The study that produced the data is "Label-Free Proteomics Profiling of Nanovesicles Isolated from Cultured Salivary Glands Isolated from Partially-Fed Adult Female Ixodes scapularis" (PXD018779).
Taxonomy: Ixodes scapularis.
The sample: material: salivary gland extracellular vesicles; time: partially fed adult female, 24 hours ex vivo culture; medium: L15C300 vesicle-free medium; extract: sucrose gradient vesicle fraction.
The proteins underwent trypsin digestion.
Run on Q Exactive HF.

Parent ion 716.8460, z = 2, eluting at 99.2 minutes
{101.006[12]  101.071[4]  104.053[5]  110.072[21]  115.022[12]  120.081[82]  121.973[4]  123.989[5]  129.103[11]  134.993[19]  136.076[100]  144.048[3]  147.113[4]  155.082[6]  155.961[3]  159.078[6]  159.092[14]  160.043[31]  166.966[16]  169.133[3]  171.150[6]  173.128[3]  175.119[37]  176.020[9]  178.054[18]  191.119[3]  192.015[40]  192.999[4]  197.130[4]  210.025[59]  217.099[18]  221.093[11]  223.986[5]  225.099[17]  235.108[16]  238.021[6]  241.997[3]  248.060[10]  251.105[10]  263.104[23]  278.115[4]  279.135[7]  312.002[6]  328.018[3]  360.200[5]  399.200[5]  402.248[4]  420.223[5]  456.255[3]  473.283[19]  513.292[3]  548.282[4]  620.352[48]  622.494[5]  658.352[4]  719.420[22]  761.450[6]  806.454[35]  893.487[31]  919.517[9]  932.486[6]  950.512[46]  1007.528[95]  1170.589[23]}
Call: FDYGGSSVFAQVR (confidence 99%)
Theoretical neutral mass: 1431.6783 Da
Bond coverage: 10 of 12
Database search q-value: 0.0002
Protein's organism: Ixodes scapularis
Measured neutral mass: 1431.677 Da
Order taken from the database: F1-D2, Q11-V12
Fragment assignments: y1 +R = 175.119, y3 +QV = 402.248, y4 +A = 473.283, y5 +F = 620.352, y6 +V = 719.420, y7 +S = 806.454, y8 +S = 893.487, y9 +G = 950.512, y10 +G = 1007.528, y11 +Y = 1170.589, b2 +FD = 263.104, y4-NH3 = 456.255, y9-H2O = 932.486, a2 = 235.108, int YG = 221.093, int YGG = 278.115, imm(Q) = 101.071, imm(F) = 120.081, imm(Y) = 136.076